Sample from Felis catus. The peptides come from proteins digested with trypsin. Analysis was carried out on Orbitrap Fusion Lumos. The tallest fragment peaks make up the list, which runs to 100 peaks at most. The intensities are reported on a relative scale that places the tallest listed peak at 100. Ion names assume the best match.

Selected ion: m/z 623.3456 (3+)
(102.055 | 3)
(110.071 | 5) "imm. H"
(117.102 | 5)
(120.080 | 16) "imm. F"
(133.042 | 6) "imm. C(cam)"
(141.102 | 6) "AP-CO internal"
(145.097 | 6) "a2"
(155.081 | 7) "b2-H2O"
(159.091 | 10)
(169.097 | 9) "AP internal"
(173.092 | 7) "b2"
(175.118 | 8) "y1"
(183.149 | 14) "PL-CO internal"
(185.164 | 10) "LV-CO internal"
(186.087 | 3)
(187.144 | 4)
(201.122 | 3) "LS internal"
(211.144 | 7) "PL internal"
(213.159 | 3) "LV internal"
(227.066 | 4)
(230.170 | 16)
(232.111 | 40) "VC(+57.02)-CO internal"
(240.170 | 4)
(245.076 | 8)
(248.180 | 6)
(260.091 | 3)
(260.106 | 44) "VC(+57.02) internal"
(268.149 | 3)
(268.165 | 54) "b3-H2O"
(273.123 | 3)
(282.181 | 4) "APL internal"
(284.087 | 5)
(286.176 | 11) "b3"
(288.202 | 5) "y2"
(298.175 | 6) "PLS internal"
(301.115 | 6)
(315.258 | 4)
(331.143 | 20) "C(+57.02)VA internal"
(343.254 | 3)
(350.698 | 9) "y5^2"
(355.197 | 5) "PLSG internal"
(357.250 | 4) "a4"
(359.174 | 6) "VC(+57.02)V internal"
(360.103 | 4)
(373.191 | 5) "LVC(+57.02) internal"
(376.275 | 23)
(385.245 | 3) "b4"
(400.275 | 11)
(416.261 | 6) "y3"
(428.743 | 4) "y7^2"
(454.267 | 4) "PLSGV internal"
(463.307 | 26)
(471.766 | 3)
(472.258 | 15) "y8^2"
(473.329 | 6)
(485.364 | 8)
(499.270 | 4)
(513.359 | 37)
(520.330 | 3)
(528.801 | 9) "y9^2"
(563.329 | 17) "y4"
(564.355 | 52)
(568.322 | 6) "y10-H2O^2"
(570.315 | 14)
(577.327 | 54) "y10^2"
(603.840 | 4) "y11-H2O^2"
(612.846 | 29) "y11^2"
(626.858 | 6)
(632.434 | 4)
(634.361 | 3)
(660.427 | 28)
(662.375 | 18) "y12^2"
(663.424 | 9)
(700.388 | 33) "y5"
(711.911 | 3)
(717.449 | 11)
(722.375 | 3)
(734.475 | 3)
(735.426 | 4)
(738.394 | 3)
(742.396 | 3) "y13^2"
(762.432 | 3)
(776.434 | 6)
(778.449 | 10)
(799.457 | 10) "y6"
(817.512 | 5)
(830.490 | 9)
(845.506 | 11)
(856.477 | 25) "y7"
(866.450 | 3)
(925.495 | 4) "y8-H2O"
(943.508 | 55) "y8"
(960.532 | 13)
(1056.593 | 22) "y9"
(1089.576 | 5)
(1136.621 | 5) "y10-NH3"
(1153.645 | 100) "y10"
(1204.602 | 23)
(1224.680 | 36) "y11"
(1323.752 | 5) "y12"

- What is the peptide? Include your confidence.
  ATLVC(+57.02)VAPLSGVHFQLR
Probability correct: 99%
Other contenders: none in contention

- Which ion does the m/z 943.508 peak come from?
  The signal at m/z 943.508 corresponds to y8, namely the last 8 residues (SGVHFQLR), charge 1+.

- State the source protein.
  Ig-like domain-containing protein (A1BG, A0ABI8APP3), residues 232 to 248.